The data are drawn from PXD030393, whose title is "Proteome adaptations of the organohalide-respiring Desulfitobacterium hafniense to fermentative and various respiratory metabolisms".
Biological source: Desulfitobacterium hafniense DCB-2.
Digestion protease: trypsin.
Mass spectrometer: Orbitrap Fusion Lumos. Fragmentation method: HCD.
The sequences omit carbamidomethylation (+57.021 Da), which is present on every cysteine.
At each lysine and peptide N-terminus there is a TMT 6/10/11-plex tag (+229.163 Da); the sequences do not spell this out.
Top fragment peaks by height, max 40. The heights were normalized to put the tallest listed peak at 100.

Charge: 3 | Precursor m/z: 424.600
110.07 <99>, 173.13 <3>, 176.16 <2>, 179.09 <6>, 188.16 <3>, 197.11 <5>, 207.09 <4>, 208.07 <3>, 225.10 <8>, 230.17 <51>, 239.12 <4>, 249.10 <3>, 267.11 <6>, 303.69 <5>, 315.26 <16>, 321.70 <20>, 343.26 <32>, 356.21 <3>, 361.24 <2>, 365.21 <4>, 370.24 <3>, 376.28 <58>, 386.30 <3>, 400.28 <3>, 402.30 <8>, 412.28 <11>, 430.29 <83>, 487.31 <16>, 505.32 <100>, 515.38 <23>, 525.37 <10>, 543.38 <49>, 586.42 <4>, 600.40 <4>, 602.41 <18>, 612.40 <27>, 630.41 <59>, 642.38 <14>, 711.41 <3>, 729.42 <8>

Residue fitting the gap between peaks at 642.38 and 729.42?
Measured gap 87.04 versus residue mass 87.03: a match to serine (S).

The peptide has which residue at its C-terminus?
K, lysine.

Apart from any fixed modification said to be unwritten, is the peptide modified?
No, none.

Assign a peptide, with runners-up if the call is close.
ISLSHEK (0.99)

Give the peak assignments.
505.32: y2, 110.07: imm. H, 430.29: b2, 630.41: b4, 376.28: y1, 230.17: intact tag, 543.38: b3, 343.26: b1, 612.40: b4-H2O, 515.38: a3, 321.70: y3 2+, 602.41: a4, 315.26: a1, 487.31: y2-H2O, 642.38: y3, 412.28: b2-H2O, 525.37: b3-H2O, 729.42: y4, 402.30: a2, 225.10: internal SH, 267.11: internal HE, 197.11: internal SH-CO, 239.12: internal HE-CO, 365.21: y4 2+, 207.09: internal SH-H2O, 711.41: y4-H2O, 249.10: internal HE-H2O, 356.21: y4-H2O 2+

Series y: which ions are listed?
y1, y2, y3 and y4.

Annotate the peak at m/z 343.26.
The ion b1 accounts for m/z 343.26: the first residue (I), charge 1+.

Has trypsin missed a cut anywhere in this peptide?
Zero missed sites.

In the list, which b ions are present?
b1, b2, b3 and b4.